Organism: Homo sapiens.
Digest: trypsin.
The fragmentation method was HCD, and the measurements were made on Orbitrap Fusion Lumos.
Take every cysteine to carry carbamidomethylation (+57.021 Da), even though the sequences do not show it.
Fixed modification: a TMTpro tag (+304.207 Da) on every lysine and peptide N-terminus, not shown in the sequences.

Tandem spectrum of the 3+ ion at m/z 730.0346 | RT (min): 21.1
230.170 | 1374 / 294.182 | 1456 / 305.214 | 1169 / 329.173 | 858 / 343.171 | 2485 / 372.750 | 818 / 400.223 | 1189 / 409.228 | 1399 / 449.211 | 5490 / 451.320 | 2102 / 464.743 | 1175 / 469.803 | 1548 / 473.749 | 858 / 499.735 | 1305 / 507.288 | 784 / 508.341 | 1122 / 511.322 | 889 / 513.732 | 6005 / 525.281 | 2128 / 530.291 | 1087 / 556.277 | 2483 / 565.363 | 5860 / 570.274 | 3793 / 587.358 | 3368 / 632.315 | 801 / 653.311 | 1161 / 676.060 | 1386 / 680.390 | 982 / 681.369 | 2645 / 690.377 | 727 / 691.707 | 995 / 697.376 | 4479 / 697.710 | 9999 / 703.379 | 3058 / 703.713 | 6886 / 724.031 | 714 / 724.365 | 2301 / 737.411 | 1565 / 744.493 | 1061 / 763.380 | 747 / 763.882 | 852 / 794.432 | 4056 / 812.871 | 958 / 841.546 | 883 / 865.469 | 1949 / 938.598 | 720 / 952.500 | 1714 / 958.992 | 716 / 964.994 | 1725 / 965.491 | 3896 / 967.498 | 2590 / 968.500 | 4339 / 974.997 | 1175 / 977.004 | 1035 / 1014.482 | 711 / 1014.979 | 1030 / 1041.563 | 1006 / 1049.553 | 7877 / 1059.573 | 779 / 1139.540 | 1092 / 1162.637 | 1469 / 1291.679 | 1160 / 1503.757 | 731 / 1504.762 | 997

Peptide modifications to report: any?
Yes, record phosphorylation on S3.

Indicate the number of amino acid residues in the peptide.
The peptide has 16 residues.

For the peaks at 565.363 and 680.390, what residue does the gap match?
Gap 115.027: aspartate (D), residue mass 115.027.

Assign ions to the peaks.
451.320: y1, 508.341: y2, 565.363: y3, 680.390: y4, 737.411: y5, 794.432: y6, 865.469: y7, 952.500: y8, 1049.553: y9, 525.281: y9^2, 1162.637: y10, 1291.679: y11, 1503.757: y13, 343.171: b3^2, 449.211: b5^2, 513.732: b6^2, 1139.540: b7, 570.274: b7^2, 587.358: b3-H3PO4, 294.182: b3-H3PO4^2, 400.223: b5-H3PO4^2, 464.743: b6-H3PO4^2, 1041.563: b7-H3PO4, 653.311: b9-H2O^2, 763.380: b13-H3PO4^2, 697.376: parent-H3PO4^3, 724.031: parent-H2O^3, 724.365: parent-NH3^3, 305.214: intact tag, 697.710: parent-H3PO4^3 M+1, 763.882: b13-H3PO4^2 M+1, 1504.762: y13 M+1

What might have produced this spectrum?
GRS[Phospho]PDELPSAGGDGGK (0.99)

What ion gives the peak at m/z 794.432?
Ion y6 is the peak at m/z 794.432: the last 6 residues (GGDGGK), charge 1+.

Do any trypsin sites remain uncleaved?
1, after R2.

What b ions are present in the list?
b3, b5, b6 and b7.

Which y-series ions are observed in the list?
y1, y2, y3, y4, y5, y6, y7, y8, y9, y10, y11 and y13.